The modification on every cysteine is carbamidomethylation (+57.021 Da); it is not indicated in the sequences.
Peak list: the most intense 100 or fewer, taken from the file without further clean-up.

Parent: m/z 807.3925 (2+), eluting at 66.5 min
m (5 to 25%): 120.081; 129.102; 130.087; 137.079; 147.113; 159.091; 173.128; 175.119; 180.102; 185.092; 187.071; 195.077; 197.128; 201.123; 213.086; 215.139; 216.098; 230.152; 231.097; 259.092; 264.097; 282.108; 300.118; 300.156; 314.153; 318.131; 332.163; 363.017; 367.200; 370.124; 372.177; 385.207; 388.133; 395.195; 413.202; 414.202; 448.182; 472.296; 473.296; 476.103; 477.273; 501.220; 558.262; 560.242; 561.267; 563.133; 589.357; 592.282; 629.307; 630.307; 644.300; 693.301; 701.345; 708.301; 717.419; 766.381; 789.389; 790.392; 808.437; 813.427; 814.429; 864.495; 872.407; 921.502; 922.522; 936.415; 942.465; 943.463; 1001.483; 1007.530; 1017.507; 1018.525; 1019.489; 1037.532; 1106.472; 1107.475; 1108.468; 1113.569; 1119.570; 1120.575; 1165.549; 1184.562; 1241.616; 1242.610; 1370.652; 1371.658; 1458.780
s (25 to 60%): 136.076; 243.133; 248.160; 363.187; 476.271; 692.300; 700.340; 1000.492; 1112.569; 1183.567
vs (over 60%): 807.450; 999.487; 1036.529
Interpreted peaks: 147.11 y1 | 248.16 y2 | 363.19 y3 | 476.27 y4 | 589.36 y5 | 717.42 y6 | 921.50 y8 | 1036.53 y9 | 1183.57 y10 | 592.28 y10(2+) | 231.10 b2 | 318.13 b3 | 129.10 y1-H2O | 130.09 y1-NH3 | 230.15 y2-H2O | 1018.53 y9-H2O | 1119.57 y10-CH4SO | 1165.55 y10-H2O | 213.09 b2-H2O | 300.12 b3-H2O | 413.20 b4-H2O | 560.24 b5-H2O | 448.18 internal-DGFQ | 120.08 imm. F | 414.20 b4-H2O isotope | 477.27 y4 isotope | 1037.53 y9 isotope | 1120.58 y10-CH4SO isotope | 1184.56 y10 isotope
Best hit: ETSLM(+15.99)DGFQILDTK (prob. 0.99)
Formula: C69H112N16O26S
Mass error: +3.1 ppm
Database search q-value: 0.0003
Stretches of unproven order: E1-T2, G7-F8
Likely co-fragmented peptide: IEEELGEIAAYGYR/2 at m/z 806.90, with 175.12 y1 | 243.13 b2 | 372.18 b3 | 501.22 b4 | 629.31 y5 | 700.34 y6 | 813.43 y7 | 942.47 y8 | 999.49 y9 | 1112.57 y10 | 1241.62 y11 | 1370.65 y12

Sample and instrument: The sample derives from Segatella baroniae B14. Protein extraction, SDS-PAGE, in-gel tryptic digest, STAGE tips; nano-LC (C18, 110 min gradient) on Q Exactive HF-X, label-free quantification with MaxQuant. Proteins were cut into peptides with trypsin. Which fragmentation method? HCD.